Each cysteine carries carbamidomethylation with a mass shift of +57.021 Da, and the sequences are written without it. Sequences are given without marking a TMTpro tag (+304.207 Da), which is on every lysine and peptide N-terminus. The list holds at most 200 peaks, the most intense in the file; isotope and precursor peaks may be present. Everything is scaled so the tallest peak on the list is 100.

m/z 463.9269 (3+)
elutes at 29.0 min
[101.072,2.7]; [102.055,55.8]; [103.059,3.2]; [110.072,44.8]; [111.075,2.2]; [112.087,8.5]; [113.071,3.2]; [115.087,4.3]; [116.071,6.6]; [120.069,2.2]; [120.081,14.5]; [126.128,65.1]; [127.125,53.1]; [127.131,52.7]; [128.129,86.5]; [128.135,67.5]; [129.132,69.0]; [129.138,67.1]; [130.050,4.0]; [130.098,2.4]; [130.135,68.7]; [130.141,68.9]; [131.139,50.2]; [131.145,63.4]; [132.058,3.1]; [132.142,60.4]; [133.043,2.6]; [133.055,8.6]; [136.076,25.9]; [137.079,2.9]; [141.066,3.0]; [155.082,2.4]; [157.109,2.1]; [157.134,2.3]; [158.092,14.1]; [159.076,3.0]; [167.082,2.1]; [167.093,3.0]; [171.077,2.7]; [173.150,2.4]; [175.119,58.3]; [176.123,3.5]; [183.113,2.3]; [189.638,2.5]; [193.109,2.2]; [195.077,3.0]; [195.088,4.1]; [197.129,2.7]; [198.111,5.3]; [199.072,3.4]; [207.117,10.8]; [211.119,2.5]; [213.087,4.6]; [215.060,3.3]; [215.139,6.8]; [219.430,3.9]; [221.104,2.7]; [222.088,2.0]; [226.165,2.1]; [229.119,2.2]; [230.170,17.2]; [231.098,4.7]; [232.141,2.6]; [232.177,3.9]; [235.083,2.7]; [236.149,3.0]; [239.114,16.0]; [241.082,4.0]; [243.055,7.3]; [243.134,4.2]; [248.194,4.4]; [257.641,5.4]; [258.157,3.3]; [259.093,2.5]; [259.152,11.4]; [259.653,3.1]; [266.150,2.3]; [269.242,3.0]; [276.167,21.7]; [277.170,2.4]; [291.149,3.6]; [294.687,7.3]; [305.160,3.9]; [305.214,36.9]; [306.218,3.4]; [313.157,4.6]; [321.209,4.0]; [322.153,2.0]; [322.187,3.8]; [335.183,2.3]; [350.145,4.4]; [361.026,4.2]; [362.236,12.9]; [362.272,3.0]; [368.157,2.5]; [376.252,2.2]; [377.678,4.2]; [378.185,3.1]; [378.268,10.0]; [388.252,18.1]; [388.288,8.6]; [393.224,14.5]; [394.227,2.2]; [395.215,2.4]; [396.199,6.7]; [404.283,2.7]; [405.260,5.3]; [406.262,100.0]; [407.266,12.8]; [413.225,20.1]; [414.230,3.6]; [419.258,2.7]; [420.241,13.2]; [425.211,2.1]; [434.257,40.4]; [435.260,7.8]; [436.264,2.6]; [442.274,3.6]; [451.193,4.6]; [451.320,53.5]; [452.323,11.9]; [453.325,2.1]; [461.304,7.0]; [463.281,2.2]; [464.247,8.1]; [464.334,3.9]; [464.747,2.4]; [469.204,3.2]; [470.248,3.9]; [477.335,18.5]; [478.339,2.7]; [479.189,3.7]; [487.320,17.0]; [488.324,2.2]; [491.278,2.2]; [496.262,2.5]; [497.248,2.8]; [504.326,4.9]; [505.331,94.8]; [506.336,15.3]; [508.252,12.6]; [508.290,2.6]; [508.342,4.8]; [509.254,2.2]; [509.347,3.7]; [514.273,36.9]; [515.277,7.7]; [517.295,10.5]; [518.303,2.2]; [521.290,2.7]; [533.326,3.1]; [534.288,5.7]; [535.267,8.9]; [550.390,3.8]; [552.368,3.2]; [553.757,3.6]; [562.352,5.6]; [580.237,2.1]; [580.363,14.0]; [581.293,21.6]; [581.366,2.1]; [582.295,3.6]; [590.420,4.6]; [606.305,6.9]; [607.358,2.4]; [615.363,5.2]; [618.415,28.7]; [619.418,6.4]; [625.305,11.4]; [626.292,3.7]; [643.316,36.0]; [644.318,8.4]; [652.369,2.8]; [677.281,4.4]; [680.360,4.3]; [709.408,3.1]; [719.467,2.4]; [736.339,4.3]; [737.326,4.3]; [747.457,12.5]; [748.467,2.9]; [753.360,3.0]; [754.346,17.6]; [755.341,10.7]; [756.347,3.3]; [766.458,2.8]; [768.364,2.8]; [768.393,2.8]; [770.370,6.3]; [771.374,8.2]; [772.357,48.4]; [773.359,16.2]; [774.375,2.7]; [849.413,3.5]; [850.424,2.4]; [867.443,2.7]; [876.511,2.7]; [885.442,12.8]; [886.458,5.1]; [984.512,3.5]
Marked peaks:
175.119,y1
276.167,y2
413.225,y3
207.117,y3^2
514.273,y4
257.641,y4^2
643.316,y5
772.357,y6
885.442,y7
984.512,y8
406.262,b1
505.331,b2
618.415,b3
747.457,b4
157.109,y1-18
158.092,y1-17
258.157,y2-18
395.215,y3-18
396.199,y3-17
198.111,y3-18^2
496.262,y4-18
497.248,y4-17
625.305,y5-18
626.292,y5-17
313.157,y5-18^2
754.346,y6-18
377.678,y6-18^2
487.320,b2-18
378.268,a1
477.335,a2
590.420,a3
719.467,a4
211.119,internal-TH-28
213.087,internal-ET-18
215.139,internal-LE-28
221.104,internal-TH-18
231.098,internal-ET
239.114,internal-TH
241.082,internal-EE-18
243.134,internal-LE
259.093,internal-EE
350.145,internal-ETH-18
368.157,internal-ETH
469.204,internal-ETHT
102.055,immonium E
110.072,immonium H
112.087,immonium R-17
305.214,whole tag
126.128,reporter
127.125,reporter
127.131,reporter
128.129,reporter
128.135,reporter
129.132,reporter
129.138,reporter
130.135,reporter
130.141,reporter
131.139,reporter
131.145,reporter
132.142,reporter
103.059,immonium E+i
111.075,immonium H+i
176.123,y1+i
277.170,y2+i
306.218,whole tag+i
407.266,b1+i
414.230,y3+i
478.339,a2+i
488.324,b2-18+i
506.336,b2+i
515.277,y4+i
619.418,b3+i
644.318,y5+i
748.467,b4+i
773.359,y6+i
Candidate: TVLEETHTR, probability 99%
Modified residues: only the fixed ones
Calculated monoisotopic mass: 1388.7584 Da
Cleavages seen: 8 of 8
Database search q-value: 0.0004
Precursor neutral mass: 1388.759 Da

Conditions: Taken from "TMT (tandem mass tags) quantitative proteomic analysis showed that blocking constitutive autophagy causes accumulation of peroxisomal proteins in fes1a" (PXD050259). Sample source (organism): Arabidopsis thaliana. Sample conditions: material: seedlings; medium: MS solid medium. Peptides were produced with trypsin as the protease. Instrument = Q Exactive HF; fragmentation = HCD.